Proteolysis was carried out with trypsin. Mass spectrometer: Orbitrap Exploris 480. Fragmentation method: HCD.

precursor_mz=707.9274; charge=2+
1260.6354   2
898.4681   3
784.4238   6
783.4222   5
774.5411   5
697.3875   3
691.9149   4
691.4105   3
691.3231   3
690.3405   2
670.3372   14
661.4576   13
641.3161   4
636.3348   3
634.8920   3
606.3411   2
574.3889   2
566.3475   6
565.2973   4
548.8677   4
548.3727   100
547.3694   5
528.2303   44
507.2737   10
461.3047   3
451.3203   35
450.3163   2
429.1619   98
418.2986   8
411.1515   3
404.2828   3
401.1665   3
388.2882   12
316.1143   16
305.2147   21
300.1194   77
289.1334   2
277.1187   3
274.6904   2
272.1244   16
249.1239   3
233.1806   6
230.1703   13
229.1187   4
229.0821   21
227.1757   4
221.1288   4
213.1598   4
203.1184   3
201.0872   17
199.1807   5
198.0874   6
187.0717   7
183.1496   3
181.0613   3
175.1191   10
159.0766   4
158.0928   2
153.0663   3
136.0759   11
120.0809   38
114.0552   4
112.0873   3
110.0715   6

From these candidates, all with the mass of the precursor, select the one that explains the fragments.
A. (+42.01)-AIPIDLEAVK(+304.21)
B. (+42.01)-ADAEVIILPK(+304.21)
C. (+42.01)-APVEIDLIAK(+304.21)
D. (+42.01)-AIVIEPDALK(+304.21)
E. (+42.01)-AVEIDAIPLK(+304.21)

B
Match counts for b and y ions: 2 for A, 10 for B, 2 for C, 2 for D and 5 for E.

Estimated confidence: 0.99
Peak identities:
mz,ion
114.0552,b1
159.0766,internal DA-CO
187.0717,internal DA
199.1807,internal II-CO
201.0872,a2
213.1598,internal VI
227.1757,internal II
229.0821,b2
229.1187,internal EV
272.1244,a3
300.1194,b3
305.2147,cleaved tag
316.1143,internal DAE
401.1665,a4
411.1515,b4-H2O
429.1619,b4
451.3203,y1
528.2303,b5
548.3727,y2
641.3161,b6
661.4576,y3
774.5411,y4